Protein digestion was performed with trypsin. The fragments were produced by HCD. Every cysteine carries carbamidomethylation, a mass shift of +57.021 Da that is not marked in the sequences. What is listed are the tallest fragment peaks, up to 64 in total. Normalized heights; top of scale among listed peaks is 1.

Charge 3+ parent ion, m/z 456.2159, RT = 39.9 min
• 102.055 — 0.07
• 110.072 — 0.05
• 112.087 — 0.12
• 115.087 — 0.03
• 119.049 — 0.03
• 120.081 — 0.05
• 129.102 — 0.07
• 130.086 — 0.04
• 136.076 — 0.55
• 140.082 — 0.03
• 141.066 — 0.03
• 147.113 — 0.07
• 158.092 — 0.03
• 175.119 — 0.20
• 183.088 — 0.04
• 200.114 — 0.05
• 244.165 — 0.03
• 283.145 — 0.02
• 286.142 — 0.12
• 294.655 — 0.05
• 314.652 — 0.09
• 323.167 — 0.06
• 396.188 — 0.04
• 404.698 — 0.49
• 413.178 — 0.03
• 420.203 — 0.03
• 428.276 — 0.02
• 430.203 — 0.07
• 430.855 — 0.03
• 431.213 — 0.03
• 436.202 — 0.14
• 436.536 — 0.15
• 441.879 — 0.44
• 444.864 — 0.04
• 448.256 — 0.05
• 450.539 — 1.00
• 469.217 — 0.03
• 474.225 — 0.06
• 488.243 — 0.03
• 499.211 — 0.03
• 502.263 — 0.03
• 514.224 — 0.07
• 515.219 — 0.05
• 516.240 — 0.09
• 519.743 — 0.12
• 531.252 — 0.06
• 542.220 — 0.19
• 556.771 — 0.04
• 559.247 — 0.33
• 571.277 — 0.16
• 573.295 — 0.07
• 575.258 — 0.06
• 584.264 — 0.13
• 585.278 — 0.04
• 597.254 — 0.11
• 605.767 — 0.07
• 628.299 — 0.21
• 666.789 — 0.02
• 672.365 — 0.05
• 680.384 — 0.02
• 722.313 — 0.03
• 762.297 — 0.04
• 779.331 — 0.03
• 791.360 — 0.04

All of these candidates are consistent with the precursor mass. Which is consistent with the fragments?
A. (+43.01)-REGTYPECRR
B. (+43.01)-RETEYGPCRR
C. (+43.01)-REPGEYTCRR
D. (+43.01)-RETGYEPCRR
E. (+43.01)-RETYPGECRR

B ((+43.01)-RETEYGPCRR).

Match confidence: 99%
Peak annotations: 102.06: immonium E | 112.09: immonium R-NH3 | 136.08: immonium Y | 158.09: y1-NH3 | 175.12: y1 | 200.11: b1 | 286.14: y4-NH3++ | 294.66: y4++ | 314.65: y5-NH3++ | 323.17: y5++ | 396.19: y6-NH3++ | 404.70: y6++ | 413.18: b3-NH3 | 430.20: b3 | 450.54: prec-NH3+++ | 469.22: y7++ | 474.23: y3-NH3 | 519.74: y8++ | 531.25: a4 | 542.22: b4-NH3 | 559.25: b4 | 571.28: y4-NH3 | 575.26: y9-H2O++ | 584.26: y9++ | 628.30: y5-NH3 | 722.31: b5 | 779.33: b6 | 791.36: y6-NH3